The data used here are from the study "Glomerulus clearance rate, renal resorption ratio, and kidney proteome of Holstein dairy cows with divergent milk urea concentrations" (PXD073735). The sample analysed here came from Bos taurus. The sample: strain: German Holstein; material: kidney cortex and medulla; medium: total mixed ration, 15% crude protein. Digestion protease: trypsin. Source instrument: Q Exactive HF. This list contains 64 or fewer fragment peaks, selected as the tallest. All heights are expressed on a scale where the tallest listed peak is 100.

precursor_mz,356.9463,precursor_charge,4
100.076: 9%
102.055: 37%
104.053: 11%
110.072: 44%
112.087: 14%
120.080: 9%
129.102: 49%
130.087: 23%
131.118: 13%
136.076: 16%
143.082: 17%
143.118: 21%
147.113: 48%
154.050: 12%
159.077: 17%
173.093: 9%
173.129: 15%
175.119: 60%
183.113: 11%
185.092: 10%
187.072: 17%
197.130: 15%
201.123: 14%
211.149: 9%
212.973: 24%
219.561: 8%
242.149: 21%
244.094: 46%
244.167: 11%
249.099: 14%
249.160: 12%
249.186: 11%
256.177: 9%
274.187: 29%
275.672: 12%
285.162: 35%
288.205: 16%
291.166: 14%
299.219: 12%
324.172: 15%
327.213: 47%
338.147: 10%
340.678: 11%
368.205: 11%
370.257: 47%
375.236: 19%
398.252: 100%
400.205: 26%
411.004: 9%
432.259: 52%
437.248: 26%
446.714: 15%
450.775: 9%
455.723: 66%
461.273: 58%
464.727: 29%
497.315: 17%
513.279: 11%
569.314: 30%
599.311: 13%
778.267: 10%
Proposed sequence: RVAAVETEHGSIR (99%)
Molecular formula: C59H101N21O20
Error: +2.0 ppm
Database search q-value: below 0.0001
Taxon: Bos taurus
Measured neutral mass: 1423.756 Da
Order not shown by the fragments: R1-V2, T7-E8
Marked peaks: 102.055 -> E immonium; 110.072 -> H immonium; 112.087 -> R-17 immonium; 120.080 -> b2-17^2; 143.082 -> int(AA); 173.129 -> int(SI-28); 175.119 -> y1; 183.113 -> int(SI-18); 201.123 -> int(SI); 242.149 -> int(VAA); 249.160 -> b5^2; 256.177 -> b2; 285.162 -> y5^2; 288.205 -> y2; 299.219 -> a3; 327.213 -> b3; 340.678 -> y6-18^2; 370.257 -> a4; 375.236 -> y3; 398.252 -> b4; 400.205 -> y7^2; 432.259 -> y4; 455.723 -> y8-18^2; 464.727 -> y8^2; 497.315 -> b5; 569.314 -> y5